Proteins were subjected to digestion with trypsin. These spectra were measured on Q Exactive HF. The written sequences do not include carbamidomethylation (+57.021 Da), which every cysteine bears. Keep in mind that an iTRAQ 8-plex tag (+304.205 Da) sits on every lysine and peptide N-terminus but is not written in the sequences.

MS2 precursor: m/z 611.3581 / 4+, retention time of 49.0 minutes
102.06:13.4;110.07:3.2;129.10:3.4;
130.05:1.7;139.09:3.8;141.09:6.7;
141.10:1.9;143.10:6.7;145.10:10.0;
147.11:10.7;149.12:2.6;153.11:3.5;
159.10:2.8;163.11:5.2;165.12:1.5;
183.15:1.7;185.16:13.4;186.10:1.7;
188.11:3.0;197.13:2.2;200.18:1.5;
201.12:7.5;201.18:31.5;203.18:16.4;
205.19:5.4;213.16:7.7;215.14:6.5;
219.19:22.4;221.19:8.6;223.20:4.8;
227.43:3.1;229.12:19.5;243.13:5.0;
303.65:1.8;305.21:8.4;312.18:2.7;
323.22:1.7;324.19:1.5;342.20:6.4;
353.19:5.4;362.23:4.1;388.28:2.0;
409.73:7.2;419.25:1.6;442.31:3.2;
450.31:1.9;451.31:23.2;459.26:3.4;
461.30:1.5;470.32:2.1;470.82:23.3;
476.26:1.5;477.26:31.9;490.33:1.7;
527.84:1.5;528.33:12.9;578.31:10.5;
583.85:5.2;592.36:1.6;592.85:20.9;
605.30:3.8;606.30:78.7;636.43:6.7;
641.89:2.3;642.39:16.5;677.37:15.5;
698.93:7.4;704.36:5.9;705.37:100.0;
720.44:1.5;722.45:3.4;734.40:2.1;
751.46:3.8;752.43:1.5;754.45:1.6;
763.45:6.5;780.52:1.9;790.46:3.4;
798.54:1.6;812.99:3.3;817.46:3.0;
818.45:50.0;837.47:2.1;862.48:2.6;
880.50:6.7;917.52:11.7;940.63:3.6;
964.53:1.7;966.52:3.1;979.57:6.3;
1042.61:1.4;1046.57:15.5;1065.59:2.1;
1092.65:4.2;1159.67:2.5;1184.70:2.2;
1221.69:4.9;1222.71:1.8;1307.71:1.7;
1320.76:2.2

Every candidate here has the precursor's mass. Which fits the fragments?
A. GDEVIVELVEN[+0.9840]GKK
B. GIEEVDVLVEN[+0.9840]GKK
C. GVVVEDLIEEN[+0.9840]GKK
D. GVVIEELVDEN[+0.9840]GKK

GDEVIVELVEN[+0.9840]GKK (A).

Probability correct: 99%
What each peak is:
* 451.31 = y(1) +K
* 442.31 = y(2)(2+) +K
* 940.63 = y(3) +G
* 470.82 = y(3)(2+)
* 528.33 = y(4)(2+) +N[+0.9840]
* 1184.70 = y(5) +E
* 592.85 = y(5)(2+)
* 642.39 = y(6)(2+) +V
* 698.93 = y(7)(2+) +L
* 763.45 = y(8)(2+) +E
* 812.99 = y(9)(2+) +V
* 362.23 = b(1) +G
* 477.26 = b(2) +D
* 606.30 = b(3) +E
* 705.37 = b(4) +V
* 818.45 = b(5) +I
* 917.52 = b(6) +V
* 1046.57 = b(7) +E
* 583.85 = y(5)-H2O(2+)
* 578.31 = a(3)
* 677.37 = a(4)
* 790.46 = a(5)
* 185.16 = int(VI-CO)
* 201.12 = int(EV-CO)
* 213.16 = int(VI)
* 229.12 = int(EV)
* 243.13 = int(EL)
* 324.19 = int(EVI-H2O)
* 342.20 = int(EVI)
* 490.33 = int(GK)
* 734.40 = int(EN[+0.9840]GK)
* 102.06 = immonium E
* 305.21 = whole tag